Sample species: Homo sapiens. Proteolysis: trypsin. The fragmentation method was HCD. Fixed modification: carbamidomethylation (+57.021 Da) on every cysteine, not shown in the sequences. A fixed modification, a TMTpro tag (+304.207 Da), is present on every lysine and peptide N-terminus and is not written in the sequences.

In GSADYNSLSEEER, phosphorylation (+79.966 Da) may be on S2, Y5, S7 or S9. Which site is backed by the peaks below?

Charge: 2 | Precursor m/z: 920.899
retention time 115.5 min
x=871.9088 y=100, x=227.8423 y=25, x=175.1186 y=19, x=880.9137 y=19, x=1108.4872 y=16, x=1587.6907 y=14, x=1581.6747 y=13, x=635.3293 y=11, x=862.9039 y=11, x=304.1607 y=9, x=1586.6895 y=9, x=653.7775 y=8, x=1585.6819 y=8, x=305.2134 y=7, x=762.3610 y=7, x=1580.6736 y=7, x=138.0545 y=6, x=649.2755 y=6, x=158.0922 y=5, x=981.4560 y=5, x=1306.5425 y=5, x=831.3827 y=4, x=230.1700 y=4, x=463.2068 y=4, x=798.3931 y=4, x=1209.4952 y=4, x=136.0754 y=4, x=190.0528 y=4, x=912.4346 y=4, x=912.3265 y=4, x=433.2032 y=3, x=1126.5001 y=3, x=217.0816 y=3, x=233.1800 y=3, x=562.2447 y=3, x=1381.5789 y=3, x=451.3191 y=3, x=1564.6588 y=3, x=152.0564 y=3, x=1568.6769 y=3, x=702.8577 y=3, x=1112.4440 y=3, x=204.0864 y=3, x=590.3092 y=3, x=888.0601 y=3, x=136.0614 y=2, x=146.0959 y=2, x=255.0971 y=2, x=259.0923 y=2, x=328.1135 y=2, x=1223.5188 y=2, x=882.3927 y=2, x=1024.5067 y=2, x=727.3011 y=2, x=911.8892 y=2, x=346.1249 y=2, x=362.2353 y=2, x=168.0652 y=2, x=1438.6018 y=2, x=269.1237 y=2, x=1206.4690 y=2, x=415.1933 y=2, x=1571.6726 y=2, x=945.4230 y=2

Evidence: b5 at 798.3931 and b6 at 912.4346. Fits S7. Does not fit Y5. Judged by y5 at 649.2755 and y6 at 762.3610, the fit is to S7 and not to S9. Ion evidence (b4 at 635.3293, b5 at 798.3931 and b6 at 912.4346) fits S7, not S2. So it is S7: GSADYNS[+79.9663]LSEEER.

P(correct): 99%
Matched peaks: y1 at 175.1186, y2 at 304.1607, y3 at 433.2032, y4 at 562.2447, y5 at 649.2755, y6 at 762.3610, y9 at 1206.4690, b1 at 362.2353, b4 at 635.3293, b5 at 798.3931, b6 at 912.4346, y1-NH3 at 158.0922, y3-H2O at 415.1933, y7-H3PO4 at 831.3827, y7-NH3 at 912.3265, y8-H3PO4 at 945.4230, y9-H3PO4 at 1108.4872, y10-H3PO4 at 1223.5188, y12-H3PO4 at 1381.5789, b7-H3PO4 at 981.4560, precursor-H3PO4++ at 871.9088, precursor-H2O++ at 911.8892, internal-SE at 217.0816, internal-EE at 259.0923, internal-SEE-H2O at 328.1135, internal-SEE at 346.1249, immonium Y at 136.0754, whole tag at 305.2134